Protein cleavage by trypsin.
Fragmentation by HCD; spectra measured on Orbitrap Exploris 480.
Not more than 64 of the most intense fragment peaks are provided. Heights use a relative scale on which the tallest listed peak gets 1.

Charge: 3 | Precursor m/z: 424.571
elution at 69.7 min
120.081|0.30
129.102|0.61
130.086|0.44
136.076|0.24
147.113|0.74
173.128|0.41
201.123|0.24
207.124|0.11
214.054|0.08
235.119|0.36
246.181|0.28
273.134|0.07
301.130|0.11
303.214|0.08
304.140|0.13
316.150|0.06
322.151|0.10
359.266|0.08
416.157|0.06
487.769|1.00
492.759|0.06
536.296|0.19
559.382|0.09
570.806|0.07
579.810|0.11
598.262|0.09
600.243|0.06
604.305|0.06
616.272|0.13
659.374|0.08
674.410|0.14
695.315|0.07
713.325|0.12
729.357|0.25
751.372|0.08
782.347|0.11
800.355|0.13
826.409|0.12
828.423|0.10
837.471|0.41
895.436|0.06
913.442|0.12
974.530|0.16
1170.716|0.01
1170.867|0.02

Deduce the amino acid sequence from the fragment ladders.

The precursor, m/z 424.571 with charge state 3+, has neutral mass 1270.691 Da.

Reading from the C-terminal end, the y series starts at water plus a proton (19.018):
y1 147.113: +128.095 = K
y2 246.181: +99.068 = V
y3 359.266: +113.085 = L/I
y5 559.382: +200.116 = tentatively L/I + S, or T + V, order unknown
y6 674.410: +115.028 = D
y7 837.471: +163.061 = Y
y8 974.530: +137.059 = H
From: last y ion; to: whole peptide (MH+); difference: 297.17 = a stretch that the mass alone does not identify

Stepping through the b ions from the N-terminus, beginning from a proton (1.007):
b2 201.123: +200.116 = tentatively L/I + S, or T + V, order unknown
b 713.325: +512.202 = a stretch that the mass alone does not identify
b 800.355: +87.030 = S
b 913.442: +113.087 = L/I
Subtract the last b ion from the whole peptide (MH+, less water): 340.25 = a stretch that the mass alone does not identify

Between the cleavages of b 201.123 and y 974.530, by the precursor mass: 97.05 = P

Result: (200.116 Da)PHYDSLLVK, incomplete where a mass is shown. Any L could be I.

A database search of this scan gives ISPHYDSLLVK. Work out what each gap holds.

The gap of 200.116 is IS, calculated 200.116.
Calculated mass 1270.692 Da; observed 1270.691 Da.

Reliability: confident
Assigned peaks: y1-H2O 129.102; y1-NH3 130.086; immonium Y 136.076; y1 147.113; a2 173.128; b2 201.123; internal-PH-CO 207.124; internal-PH 235.119; y2 246.181; internal-HY-CO 273.134; internal-HY 301.130; internal-SPH-H2O 304.140; internal-DSL 316.150; internal-SPH 322.151; y3 359.266; internal-HYD 416.157; y8^2 487.769; y9^2 536.296; y5 559.382; y10-H2O^2 570.806; y10^2 579.810; internal-PHYDS 600.243; y6 674.410; b6-H2O 695.315; b6 713.325; b7-H2O 782.347; b7 800.355; y7 837.471; b8-H2O 895.436; b8 913.442; y8 974.530